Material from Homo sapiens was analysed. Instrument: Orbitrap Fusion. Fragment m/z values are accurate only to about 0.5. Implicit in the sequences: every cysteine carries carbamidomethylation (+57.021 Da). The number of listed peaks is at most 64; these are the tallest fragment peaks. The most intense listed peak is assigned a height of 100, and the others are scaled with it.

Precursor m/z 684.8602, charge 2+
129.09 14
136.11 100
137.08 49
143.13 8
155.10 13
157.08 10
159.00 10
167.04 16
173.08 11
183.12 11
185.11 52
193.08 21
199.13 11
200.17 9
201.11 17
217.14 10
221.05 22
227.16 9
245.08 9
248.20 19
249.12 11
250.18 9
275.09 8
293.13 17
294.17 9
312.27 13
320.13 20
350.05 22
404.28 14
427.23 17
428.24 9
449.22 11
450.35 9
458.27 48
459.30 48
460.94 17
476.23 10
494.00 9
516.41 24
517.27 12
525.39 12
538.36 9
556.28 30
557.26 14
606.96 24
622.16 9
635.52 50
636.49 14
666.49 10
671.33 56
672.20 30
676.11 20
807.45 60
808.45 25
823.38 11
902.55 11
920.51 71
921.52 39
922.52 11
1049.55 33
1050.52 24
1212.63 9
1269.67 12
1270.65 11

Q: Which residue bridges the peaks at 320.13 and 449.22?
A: Between the peaks lies a gap of 129.09, matching glutamate (E), for which the residue mass is 129.04.

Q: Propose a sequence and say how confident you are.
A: VGYELK(+8.01)DEIER(+10.01) (firm, 99%)

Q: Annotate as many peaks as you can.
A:
185.11 → y1+
427.23 → y3+
556.28 → y4+
671.33 → y5+
807.45 → y6+
404.28 → y6++
920.51 → y7+
460.94 → y7++
1049.55 → y8+
525.39 → y8++
1212.63 → y9+
606.96 → y9++
1269.67 → y10+
635.52 → y10++
157.08 → b2+
320.13 → b3+
449.22 → b4+
167.04 → y1-H2O+
129.09 → a2+
676.11 → p-H2O++
136.11 → imm Y
557.26 → y4+ isotope
672.20 → y5+ isotope
808.45 → y6+ isotope
921.52 → y7+ isotope
1050.52 → y8+ isotope
1270.65 → y10+ isotope

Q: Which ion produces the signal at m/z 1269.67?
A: The m/z 1269.67 peak is y10+, meaning the last 10 residues (GYELKDEIER), charge 1+.